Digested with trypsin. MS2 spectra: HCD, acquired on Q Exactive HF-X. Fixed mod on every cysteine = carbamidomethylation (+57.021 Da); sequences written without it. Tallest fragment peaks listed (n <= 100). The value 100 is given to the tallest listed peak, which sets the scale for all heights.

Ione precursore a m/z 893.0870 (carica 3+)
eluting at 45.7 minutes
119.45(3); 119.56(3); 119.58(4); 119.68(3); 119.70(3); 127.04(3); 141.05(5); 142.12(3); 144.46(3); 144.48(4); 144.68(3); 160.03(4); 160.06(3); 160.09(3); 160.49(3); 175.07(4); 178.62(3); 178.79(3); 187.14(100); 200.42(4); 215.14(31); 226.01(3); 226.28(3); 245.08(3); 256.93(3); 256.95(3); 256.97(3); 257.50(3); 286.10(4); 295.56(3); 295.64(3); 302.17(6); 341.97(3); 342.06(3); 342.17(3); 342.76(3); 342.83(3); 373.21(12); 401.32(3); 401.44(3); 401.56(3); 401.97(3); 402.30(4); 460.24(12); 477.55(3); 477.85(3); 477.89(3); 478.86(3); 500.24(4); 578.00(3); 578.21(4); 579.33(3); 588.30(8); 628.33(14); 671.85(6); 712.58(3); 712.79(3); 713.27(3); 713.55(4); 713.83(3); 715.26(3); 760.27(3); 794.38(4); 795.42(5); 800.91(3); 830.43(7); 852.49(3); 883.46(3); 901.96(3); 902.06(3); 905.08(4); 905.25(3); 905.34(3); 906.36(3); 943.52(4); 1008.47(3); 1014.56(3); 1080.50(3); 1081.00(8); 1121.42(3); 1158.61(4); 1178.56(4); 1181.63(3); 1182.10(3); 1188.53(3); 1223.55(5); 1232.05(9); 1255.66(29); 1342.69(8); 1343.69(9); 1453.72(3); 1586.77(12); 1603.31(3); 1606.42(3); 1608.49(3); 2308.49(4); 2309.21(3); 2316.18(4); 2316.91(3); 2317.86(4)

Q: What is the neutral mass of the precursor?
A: 2676.239 Da, from (m/z − 1.00728) × 3.

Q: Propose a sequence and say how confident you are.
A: TISSEGSSDQVDESPGSALK(+114.04)QSPEK
Reliability: almost certain, 99%

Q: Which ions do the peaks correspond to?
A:
internal SS: 175.07
a2: 187.14
b2: 215.14
internal DE: 245.08
b3: 302.17
y3: 373.21
y4: 460.24
b5-H2O: 500.24
y5: 588.30
y11^2: 628.33
y12^2: 671.85
y6: 830.43
y7: 943.52
y18^2: 1008.47
y8: 1014.56
y20^2: 1080.50
y10: 1158.61
y22^2: 1188.53
y23-NH3^2: 1223.55
y23^2: 1232.05
y11: 1255.66
y12: 1342.69
y12 isotope: 1343.69
y13-H2O: 1453.72
y14: 1586.77